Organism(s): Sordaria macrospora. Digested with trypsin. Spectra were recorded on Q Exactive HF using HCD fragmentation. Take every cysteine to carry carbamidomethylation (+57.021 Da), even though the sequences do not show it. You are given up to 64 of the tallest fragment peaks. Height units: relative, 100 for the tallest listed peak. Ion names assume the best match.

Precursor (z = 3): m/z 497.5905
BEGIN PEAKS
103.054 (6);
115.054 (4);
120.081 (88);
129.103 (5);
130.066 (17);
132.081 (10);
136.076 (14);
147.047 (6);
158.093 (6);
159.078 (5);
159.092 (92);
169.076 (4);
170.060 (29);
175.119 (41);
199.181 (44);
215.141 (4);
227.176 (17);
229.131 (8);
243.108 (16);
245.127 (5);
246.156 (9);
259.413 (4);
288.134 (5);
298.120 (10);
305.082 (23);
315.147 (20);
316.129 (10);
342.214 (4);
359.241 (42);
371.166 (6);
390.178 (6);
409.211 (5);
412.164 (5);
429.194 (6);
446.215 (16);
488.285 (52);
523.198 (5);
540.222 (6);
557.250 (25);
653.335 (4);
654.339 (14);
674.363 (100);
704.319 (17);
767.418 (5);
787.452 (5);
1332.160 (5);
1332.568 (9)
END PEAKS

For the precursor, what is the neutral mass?
Subtract 1.00728 from the m/z and multiply the result by 3: 1489.750 Da.

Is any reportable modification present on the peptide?
No modification to report.

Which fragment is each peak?
m/z 175.119: y1 +R
m/z 246.156: y2 +A
m/z 359.241: y3 +L
m/z 488.285: y4 +E
m/z 674.363: y5 +W
m/z 787.452: y6 +I
m/z 315.147: b2 +WQ
m/z 429.194: b3 +N
m/z 557.250: b4 +Q
m/z 704.319: b5 +F
m/z 158.093: y1-NH3
m/z 229.131: y2-NH3
m/z 342.214: y3-NH3
m/z 298.120: b2-NH3
m/z 412.164: b3-NH3
m/z 540.222: b4-NH3
m/z 243.108: internal-QN
m/z 288.134: internal-WE-CO
m/z 316.129: internal-WE
m/z 371.166: internal-QNQ
m/z 390.178: internal-NQF
m/z 120.081: F immonium
m/z 159.092: W immonium

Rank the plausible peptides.
WQNQFIWELAR (prob. 99%)

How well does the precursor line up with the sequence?
Error in ppm: +2.0 (calculated m/z 497.5895).